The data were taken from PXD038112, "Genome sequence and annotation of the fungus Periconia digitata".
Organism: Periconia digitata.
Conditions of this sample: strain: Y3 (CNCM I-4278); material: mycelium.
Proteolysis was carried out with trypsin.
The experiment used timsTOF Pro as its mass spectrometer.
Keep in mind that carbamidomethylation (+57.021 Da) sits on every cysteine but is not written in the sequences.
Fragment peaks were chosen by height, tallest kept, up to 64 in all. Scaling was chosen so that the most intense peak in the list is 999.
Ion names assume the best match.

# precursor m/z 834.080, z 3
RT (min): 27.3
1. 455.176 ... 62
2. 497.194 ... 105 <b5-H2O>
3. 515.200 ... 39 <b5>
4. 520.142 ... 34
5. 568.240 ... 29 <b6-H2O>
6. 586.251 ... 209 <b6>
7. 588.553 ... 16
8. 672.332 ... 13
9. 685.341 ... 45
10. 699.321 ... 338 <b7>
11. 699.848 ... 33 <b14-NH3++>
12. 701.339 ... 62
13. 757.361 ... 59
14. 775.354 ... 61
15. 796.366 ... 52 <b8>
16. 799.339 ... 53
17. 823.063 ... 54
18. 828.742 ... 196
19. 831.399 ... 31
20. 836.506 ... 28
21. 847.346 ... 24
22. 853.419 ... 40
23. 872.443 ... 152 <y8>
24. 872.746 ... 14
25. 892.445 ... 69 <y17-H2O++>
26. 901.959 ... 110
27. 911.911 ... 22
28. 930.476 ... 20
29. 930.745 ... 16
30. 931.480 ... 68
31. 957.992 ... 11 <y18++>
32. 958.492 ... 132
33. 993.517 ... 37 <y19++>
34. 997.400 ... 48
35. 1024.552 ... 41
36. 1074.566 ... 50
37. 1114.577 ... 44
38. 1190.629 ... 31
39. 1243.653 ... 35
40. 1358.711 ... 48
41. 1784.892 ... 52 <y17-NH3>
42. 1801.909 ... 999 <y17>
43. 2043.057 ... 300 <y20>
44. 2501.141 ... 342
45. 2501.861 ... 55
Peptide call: [+42.0106]-AENTGAIPPNHLGTNVPSGQLNEK (60%)
Observed mass: 2499.218 Da